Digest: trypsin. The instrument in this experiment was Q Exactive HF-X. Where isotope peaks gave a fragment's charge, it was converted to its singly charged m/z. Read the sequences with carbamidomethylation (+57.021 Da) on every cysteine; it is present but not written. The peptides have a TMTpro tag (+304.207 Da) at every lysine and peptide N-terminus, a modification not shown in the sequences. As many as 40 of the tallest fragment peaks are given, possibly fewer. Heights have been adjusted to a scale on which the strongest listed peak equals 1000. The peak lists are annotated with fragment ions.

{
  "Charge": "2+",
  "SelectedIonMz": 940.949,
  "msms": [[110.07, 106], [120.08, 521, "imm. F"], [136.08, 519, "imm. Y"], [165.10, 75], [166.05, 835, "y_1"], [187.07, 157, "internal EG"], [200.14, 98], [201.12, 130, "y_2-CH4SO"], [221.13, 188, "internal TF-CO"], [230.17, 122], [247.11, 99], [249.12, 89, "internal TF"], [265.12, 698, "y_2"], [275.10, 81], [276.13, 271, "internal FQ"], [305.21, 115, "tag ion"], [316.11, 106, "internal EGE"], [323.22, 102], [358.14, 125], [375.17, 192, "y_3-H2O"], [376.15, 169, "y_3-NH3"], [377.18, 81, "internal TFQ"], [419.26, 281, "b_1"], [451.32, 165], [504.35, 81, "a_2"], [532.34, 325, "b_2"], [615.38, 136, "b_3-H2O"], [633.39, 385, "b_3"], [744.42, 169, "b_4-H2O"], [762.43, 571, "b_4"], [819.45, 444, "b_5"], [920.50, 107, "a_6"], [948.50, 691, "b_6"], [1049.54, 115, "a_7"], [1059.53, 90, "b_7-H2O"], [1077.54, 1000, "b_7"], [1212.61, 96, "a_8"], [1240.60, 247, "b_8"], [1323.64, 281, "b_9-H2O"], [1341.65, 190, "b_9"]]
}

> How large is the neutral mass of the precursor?
Using (m/z − 1.00728) × 2, the mass is 1879.883 Da.

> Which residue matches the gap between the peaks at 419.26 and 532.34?
The residue mass of leucine or isoleucine (L/I) is 113.08, which matches the gap of 113.08.

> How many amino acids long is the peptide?
A total of 13 residues.

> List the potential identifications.
1. NLTEGEEYTFQVM[Oxidation], 0.99